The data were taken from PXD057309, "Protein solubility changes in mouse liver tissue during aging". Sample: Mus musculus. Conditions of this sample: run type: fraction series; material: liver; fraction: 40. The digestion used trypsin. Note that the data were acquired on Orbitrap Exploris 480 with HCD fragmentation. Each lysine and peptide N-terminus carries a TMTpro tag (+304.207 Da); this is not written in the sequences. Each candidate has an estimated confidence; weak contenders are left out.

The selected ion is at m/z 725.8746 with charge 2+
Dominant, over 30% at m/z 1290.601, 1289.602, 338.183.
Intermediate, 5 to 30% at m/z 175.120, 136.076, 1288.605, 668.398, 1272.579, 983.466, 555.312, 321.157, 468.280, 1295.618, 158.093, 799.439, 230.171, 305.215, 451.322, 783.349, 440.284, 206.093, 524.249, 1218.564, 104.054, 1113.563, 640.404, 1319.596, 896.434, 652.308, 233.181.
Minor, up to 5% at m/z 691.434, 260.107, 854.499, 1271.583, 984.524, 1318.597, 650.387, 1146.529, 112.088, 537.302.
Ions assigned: 104.054 is imm M; 112.088 is imm R-NH3; 136.076 is imm Y; 158.093 is y1-NH3; 175.120 is y1; 260.107 is MQ internal; 305.215 is whole tag; 321.157 is y2-NH3; 338.183 is y2; 440.284 is a1; 468.280 is b1; 524.249 is y4; 537.302 is b2-H2O; 555.312 is b2; 640.404 is a3; 650.387 is b3-H2O; 652.308 is y5; 668.398 is b3; 783.349 is y6; 799.439 is b4; 896.434 is y7; 983.466 is y8; 984.524 is b6; 1113.563 is b7
Proposed sequence: YSIMQGEYR [firm]
Modified residues: only the fixed ones
Molecular formula: C58[13C]7H100N14[15N]2O19S
Calculated mass: 1449.7247 Da
Mass error: +6.9 ppm
Protein: Cadherin-5 (Cdh5, P55284)
Position in protein: 293-301
Neutral mass: 1449.735 Da
Residues whose order the peaks leave open: none